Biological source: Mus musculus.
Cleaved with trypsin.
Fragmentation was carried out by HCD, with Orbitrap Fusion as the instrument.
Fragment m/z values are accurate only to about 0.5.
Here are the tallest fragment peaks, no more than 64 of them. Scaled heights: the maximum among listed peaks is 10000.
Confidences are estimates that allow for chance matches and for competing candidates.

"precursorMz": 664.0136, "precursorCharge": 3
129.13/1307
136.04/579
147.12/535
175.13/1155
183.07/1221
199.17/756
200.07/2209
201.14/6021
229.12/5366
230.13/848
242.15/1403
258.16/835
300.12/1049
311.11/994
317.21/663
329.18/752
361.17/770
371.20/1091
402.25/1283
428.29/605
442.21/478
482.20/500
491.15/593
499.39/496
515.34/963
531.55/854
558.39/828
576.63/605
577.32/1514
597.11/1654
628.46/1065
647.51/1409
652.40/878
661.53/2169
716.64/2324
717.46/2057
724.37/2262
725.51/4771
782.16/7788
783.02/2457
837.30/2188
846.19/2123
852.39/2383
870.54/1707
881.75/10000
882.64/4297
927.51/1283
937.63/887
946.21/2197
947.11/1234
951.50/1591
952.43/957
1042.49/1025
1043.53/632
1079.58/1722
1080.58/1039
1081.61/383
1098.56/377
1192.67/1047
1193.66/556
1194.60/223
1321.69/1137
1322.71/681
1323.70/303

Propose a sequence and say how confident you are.
- VEAQLQELQVKFSEGER (prob. 0.99)

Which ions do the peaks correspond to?
m/z 175.13: y1
m/z 361.17: y3
m/z 577.32: y5
m/z 724.37: y6
m/z 852.39: y7
m/z 951.50: y8
m/z 1079.58: y9
m/z 1192.67: y10
m/z 597.11: y10^2
m/z 1321.69: y11
m/z 661.53: y11^2
m/z 725.51: y12^2
m/z 782.16: y13^2
m/z 846.19: y14^2
m/z 881.75: y15^2
m/z 946.21: y16^2
m/z 229.12: b2
m/z 300.12: b3
m/z 428.29: b4
m/z 201.14: a2
m/z 652.40: b6-NH3 or y11-H2O^2
m/z 952.43: y8 iso1
m/z 1080.58: y9 iso1
m/z 1193.66: y10 iso1
m/z 1322.71: y11 iso1

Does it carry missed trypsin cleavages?
1 missed: after K11.

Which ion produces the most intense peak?
m/z 881.75, ion y15^2, the last 15 residues (AQLQELQVKFSEGER), charge 2+.

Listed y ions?
y1, y3, y5, y6, y7, y8, y9, y10, y11, y12, y13, y14, y15 and y16.

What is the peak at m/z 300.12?
The peak at m/z 300.12 is b3: the first 3 residues (VEA), charge 1+.